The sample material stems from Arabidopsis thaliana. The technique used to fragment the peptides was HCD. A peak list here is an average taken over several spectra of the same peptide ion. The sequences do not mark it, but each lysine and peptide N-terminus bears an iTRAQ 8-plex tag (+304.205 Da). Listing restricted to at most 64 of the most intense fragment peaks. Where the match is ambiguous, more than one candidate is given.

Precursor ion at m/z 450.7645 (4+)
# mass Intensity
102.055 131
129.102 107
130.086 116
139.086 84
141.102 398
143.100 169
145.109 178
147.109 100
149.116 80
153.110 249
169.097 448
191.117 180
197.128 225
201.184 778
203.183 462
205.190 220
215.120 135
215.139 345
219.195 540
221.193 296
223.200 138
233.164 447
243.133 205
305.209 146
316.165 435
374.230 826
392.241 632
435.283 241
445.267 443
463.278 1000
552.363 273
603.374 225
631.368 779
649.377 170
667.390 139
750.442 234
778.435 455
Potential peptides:
1. SAPAFIELDTK [0.99]
Calculated monoisotopic mass: 1799.0290 Da; Matched intensity: 44%; Taxon: Arabidopsis thaliana; Residues the ladder does not order: P3-A4, I6-L8, T10-K11
Ion assignments: 102.055 -> Imm-E, 305.209 -> intact tag, 316.165 -> internal PAF, 392.241 -> b1, 435.283 -> a2, 445.267 -> b2-H2O, 463.278 -> b2, 552.363 -> y2, 603.374 -> a4, 631.368 -> b4, 649.377 -> y3-H2O, 667.390 -> y3, 750.442 -> a5, 778.435 -> b5